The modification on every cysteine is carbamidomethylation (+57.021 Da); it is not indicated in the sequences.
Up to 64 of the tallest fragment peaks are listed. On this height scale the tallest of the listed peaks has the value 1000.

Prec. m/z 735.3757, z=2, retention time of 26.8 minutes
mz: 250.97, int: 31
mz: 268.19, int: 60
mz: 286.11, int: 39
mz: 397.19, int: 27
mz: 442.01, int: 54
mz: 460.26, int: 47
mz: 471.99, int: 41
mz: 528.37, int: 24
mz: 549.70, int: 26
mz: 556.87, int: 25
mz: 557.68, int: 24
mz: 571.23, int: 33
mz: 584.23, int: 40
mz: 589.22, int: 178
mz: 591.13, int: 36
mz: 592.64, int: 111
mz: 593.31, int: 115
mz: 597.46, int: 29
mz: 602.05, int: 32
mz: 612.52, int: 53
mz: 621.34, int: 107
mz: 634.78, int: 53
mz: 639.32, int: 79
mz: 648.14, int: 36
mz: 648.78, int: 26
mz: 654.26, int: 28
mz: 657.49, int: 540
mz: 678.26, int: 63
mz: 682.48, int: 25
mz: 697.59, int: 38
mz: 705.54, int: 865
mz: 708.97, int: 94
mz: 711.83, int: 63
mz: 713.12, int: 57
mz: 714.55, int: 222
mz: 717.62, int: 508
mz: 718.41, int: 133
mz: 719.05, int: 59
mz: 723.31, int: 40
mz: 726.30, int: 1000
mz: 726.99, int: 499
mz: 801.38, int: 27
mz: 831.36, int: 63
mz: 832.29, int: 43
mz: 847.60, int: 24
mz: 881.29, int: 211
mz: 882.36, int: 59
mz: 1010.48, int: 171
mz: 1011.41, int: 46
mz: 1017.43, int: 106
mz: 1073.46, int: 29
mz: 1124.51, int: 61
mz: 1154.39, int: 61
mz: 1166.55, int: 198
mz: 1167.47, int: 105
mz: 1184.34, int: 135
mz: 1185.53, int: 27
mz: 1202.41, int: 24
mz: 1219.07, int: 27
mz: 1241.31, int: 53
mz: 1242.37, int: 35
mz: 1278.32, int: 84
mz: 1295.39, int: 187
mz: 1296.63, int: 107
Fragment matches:
m/z 250.97: b2-NH3
m/z 268.19: b2
m/z 286.11: y2-H2O
m/z 397.19: b3
m/z 460.26: y3
m/z 571.23: y4-H2O
m/z 589.22: y4
m/z 621.34: b5-H2O
m/z 639.32: b5
m/z 726.30: precursor-H2O++
m/z 831.36: y6
m/z 832.29: y6 isotope
m/z 881.29: b7
m/z 882.36: b7 isotope
m/z 1010.48: b8
m/z 1011.41: b8 isotope
m/z 1073.46: y8
m/z 1166.55: b9
m/z 1167.47: b9 isotope
m/z 1202.41: y9
m/z 1295.39: b10
ID: (-17.03)-QRELEIEERER
Conf.: confident, 99%
Error: +6.7 ppm
Intensity explained: 37%
Backbone bonds with an ion: 7 of 10
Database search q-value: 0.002
Source protein: Eukaryotic translation initiation factor 3 subunit A (EIF3A, Q14152)
Neutral mass: 1468.737 Da

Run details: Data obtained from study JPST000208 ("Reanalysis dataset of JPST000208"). The sample material stems from Homo sapiens. Conditions of this sample: material: cultured cells; health: colorectal cancer; mixed cell lines: SW480 (non-metastatic) and SW620 (metastatic). The digestion used trypsin. For these measurements the instrument was LTQ Orbitrap Velos. The fragment scans are low resolution (about ±0.5 m/z).